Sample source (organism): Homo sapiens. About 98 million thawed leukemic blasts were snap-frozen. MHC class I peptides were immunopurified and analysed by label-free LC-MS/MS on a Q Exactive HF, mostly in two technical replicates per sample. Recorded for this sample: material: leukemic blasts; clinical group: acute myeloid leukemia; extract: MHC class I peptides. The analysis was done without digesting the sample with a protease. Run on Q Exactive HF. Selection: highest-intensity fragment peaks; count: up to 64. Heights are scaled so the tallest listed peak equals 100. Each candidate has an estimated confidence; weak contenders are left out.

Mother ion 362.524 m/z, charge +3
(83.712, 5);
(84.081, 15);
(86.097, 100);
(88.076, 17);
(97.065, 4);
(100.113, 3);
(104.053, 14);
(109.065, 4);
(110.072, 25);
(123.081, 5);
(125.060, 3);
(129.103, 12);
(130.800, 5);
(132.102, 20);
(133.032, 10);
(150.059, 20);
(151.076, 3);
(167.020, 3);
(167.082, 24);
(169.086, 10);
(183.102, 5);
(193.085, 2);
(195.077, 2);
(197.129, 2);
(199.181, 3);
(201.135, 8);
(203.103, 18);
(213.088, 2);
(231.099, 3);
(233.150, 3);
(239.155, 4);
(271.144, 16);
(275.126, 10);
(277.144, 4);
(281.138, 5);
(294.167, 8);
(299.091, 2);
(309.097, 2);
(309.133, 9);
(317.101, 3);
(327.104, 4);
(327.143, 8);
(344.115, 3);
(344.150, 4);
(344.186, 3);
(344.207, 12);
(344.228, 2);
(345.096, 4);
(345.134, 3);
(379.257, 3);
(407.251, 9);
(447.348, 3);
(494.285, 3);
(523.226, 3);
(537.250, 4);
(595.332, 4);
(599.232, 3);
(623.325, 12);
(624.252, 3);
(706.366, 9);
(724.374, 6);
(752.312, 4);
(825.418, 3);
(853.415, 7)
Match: RHISETETL, secure
Chemical formula: C45H76N14O17
Calculated monoisotopic mass: 1084.5513 Da
Share of listed intensity explained: 40%
Cleavages seen: 7 of 8
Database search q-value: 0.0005
From protein: A-kinase anchor protein 9 (AKAP9, Q99996)
Organism: Homo sapiens
Interpreted peaks:
ion	m/z
imm L/I	86.097
imm H	110.072
y1	132.102
b5	623.325
b3	407.251
b6-H2O	706.366
b2	294.167
b7	853.415
b6	724.374
a5	595.332
b2-NH3	277.144
b4	494.285
y2	233.150
a3	379.257
a7	825.418